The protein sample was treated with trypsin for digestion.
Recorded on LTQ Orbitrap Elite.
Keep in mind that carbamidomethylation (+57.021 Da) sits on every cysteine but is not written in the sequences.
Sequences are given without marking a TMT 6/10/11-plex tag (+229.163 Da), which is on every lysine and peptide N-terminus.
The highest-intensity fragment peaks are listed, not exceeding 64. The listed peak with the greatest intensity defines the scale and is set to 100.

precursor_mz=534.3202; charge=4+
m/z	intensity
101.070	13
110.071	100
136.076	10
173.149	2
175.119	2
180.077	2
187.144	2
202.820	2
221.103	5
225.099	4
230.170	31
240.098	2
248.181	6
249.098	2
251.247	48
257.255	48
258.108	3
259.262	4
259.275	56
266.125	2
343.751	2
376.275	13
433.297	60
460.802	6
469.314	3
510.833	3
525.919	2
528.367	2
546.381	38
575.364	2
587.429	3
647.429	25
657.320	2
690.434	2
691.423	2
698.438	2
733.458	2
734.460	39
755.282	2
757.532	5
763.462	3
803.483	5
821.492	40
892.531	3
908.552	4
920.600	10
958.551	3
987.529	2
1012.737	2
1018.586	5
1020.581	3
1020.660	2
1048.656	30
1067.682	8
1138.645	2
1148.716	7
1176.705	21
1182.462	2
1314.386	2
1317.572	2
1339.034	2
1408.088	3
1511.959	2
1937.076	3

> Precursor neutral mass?
Using (m/z − 1.00728) × 4, the mass is 2133.252 Da.

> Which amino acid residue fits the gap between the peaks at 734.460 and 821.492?
It works out to 87.032, which fits serine (S) (residue mass 87.032).

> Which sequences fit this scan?
KVAYQQHSSTLGK
Conf.: 0.99

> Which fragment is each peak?
101.070 Q immonium, 110.071 H immonium, 136.076 Y immonium, 225.099 int(HS), 230.170 intact tag, 266.125 int(QH), 343.751 b2^2+, 376.275 y1, 433.297 y2, 460.802 b4^2+, 528.367 y3-H2O, 546.381 y3, 587.429 b1, 647.429 y4, 734.460 y5, 757.532 b3, 803.483 y6-H2O, 821.492 y6, 920.600 b4, 958.551 y7, 1020.660 a5, 1048.656 b5, 1148.716 a6, 1176.705 b6

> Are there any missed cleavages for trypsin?
No cut occurred after K1, so the count is 1.

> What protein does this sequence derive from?
Septin (MGAL_10B044968, A0A8B6BFN0), residues 405 to 417.

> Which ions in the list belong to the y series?
y1, y2, y3, y4, y5, y6 and y7.